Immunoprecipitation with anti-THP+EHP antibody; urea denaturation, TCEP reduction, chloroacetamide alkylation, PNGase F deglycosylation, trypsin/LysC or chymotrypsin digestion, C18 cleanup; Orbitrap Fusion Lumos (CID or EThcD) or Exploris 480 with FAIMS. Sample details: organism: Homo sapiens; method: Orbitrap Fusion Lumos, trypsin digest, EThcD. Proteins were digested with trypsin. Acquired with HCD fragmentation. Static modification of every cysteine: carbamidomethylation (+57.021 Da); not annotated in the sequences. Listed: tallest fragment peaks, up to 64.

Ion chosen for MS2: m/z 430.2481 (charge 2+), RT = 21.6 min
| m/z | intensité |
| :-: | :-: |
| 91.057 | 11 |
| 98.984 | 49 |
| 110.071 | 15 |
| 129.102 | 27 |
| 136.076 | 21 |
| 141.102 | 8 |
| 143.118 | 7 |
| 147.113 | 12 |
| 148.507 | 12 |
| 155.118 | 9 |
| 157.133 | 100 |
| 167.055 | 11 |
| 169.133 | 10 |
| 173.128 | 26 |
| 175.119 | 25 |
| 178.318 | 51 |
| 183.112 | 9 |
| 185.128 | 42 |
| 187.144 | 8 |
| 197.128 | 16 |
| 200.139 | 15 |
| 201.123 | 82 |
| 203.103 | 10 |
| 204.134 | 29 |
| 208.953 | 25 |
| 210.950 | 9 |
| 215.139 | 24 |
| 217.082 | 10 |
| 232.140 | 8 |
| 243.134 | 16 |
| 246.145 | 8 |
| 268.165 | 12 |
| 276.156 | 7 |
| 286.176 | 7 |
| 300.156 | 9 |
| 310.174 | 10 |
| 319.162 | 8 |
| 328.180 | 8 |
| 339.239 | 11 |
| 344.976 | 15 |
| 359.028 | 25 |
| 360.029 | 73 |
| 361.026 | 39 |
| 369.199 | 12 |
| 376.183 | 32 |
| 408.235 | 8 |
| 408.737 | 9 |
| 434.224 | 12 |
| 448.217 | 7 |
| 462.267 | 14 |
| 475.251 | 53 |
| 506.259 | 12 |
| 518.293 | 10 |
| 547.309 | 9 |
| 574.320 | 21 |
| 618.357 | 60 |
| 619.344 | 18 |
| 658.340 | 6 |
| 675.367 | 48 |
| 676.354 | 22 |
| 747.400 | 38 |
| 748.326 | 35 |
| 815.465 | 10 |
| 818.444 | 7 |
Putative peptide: ALTVVGDGK, secure
Chemical formula: C37H66N10O13; Mass error: +0.7 ppm; Bonds covered: 7 of 8; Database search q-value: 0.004; Measured neutral mass: 858.482 Da; Stretches of unproven order: A1-L2
Peak annotations: {"y1": 147.113, "y2": 204.134, "y3": 319.162, "y4": 376.183, "y5": 475.251, "y6": 574.320, "y7": 675.367, "b2": 185.128, "b3": 286.176, "y1-H2O": 129.102, "y7-NH3": 658.340, "b3-H2O": 268.165, "a2": 157.133}